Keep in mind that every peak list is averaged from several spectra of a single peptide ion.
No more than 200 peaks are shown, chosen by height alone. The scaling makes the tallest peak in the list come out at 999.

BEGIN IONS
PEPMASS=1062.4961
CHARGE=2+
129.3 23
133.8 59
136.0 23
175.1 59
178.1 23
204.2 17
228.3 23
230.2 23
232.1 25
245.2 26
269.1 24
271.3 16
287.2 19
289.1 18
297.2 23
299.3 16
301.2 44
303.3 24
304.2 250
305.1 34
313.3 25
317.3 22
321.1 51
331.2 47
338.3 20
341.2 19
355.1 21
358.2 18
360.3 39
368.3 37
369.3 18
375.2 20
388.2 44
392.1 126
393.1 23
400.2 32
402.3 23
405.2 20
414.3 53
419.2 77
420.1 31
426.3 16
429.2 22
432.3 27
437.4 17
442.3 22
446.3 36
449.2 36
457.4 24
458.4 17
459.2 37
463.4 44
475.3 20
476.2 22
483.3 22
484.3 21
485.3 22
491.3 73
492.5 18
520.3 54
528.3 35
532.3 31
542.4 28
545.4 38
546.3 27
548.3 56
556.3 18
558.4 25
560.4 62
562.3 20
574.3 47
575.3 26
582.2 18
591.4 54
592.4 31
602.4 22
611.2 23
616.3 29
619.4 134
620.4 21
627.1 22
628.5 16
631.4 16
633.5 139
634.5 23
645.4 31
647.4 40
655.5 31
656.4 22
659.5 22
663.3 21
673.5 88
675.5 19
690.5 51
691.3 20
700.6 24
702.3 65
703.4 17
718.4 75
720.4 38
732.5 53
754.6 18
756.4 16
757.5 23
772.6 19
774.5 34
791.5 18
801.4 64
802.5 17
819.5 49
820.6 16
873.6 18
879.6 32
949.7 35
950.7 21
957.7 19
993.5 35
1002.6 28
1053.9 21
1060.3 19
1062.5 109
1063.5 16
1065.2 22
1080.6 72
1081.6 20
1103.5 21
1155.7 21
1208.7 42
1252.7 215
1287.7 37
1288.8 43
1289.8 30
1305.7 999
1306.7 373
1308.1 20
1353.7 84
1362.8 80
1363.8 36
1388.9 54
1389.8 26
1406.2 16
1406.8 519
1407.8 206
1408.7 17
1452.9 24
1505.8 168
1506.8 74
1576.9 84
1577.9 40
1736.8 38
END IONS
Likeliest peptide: AGVC[+57.0215]C[+57.0215]AVTPQSNFVTLDER
Assignment confidence: 0.99
Modifications: carbamidomethylation on C4 and carbamidomethylation on C5
Monoisotopic mass: 2122.9776 Da
Matched intensity: 54%
Fragment ions:
ion	m/z
y1	175.1
y2	304.2
y3	419.2
y4	532.3
y5	633.5
y6	732.5
y7	879.6
y8	993.5
y9	1080.6
y10	1208.7
y11	1305.7
y12	1406.8
y13	1505.8
y14	1576.9
y15	1736.8
b2	129.3
b3	228.3
b4	388.2
b5	548.3
b6	619.4
b7	718.4
b8	819.5
y3-NH3	402.3
y5-NH3	616.3
y11-H2O	1287.7
b8-H2O	801.4
a4	360.3
a5	520.3
a6	591.4
a7	690.5
b6 isotope	620.4
y5 isotope	634.5
b8-H2O isotope	802.5
b8 isotope	820.6
y9 isotope	1081.6
y11 isotope	1306.7
y12 isotope	1407.8
y13 isotope	1506.8
y14 isotope	1577.9

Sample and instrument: The material is from Zea mays. Fragmentation | HCD. Fragment tolerance: 0.5 m/z.